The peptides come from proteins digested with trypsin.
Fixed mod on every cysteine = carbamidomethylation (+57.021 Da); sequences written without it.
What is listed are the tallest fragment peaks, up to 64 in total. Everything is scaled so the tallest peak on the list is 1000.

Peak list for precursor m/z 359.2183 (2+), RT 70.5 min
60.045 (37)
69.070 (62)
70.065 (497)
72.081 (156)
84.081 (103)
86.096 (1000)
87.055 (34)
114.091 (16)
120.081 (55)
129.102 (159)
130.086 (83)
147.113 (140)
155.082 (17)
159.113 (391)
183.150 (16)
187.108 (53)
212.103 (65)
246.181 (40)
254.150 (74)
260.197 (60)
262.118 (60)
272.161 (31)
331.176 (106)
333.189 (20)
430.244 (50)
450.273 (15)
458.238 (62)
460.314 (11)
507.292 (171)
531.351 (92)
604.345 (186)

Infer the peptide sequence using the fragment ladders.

At charge 2+, a precursor m/z of 359.2183 gives a neutral mass of 716.422 Da.

Reading the y ions from the C-terminus, with water plus a proton (19.018) as the start:
y1 147.113: +128.095 = K
y2 246.181: +99.068 = V
y4 450.273: +204.092 = perhaps F + G (order unknown)
y5 507.292: +57.019 = G
y6 604.345: +97.053 = P
The last y ion falls 113.08 short of MH+, which corresponds to L/I

Putting the steps together: LPG[gap 204.092]VK. This is not a full sequence. Leu and Ile weigh the same, so both are written L.

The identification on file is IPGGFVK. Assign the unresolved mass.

204.092 = GF (calculated 204.090)
Total: 716.422 Da calculated, 716.422 Da from the precursor.

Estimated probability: 0.99
Marked peaks:
Imm-L/I: 86.096
Imm-P: 70.065
y6: 604.345
y5: 507.292
y1-H2O: 129.102
Imm-V: 72.081
y1: 147.113
Imm-K-NH3: 84.081
y1-NH3: 130.086
y5++: 254.150
int. PGG: 212.103
int. PGGFV: 458.238
int. GGF: 262.118
Imm-F: 120.081
y2: 246.181
int. PG: 155.082
a2: 183.150
y4: 450.273